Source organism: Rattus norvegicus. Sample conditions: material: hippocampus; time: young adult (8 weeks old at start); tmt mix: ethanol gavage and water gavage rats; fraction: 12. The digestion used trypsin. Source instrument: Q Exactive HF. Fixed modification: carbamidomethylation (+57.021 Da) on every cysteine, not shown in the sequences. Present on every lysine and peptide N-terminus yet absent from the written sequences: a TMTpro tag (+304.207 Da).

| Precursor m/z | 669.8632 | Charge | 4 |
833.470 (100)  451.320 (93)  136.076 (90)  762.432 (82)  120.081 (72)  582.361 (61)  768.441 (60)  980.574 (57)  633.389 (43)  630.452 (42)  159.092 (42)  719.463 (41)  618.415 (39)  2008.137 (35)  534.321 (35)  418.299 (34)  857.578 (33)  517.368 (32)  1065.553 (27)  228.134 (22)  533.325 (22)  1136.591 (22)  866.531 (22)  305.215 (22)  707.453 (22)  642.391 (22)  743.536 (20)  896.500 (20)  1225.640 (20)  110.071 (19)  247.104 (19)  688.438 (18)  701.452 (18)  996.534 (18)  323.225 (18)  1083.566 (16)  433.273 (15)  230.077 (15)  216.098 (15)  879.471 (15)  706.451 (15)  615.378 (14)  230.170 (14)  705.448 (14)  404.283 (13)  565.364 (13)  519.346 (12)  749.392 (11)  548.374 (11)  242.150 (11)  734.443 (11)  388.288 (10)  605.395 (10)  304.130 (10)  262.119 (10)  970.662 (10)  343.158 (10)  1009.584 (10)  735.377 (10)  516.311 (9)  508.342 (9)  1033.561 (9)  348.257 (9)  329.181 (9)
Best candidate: QTVEAYSAAVQSQLQWMK (99%)
Modifications: only the fixed ones | Formula: C107[13C]14H192N26[15N]4O35S | Calculated monoisotopic mass: 2675.4238 Da | Precursor mass error: -0.0 ppm | Matched intensity: 53% | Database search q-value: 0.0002 | Species: Rattus norvegicus | Measured neutral mass: 2675.424 Da
Peak annotations: 451.320 [y1] | 582.361 [y2] | 768.441 [y3] | 896.500 [y4] | 1009.584 [y5] | 433.273 [b1] | 534.321 [b2] | 633.389 [b3] | 762.432 [b4] | 833.470 [b5] | 996.534 [b6] | 1083.566 [b7] | 1225.640 [b9] | 879.471 [y4-NH3] | 516.311 [b2-H2O] | 615.378 [b3-H2O] | 1065.553 [b7-H2O] | 1136.591 [b8-H2O] | 605.395 [a3] | 734.443 [a4] | 216.098 [internal QS] | 228.134 [internal VQ] | 242.150 [internal QL] | 329.181 [internal SQL] | 136.076 [immonium Y] | 159.092 [immonium W] | 305.215 [cleaved tag]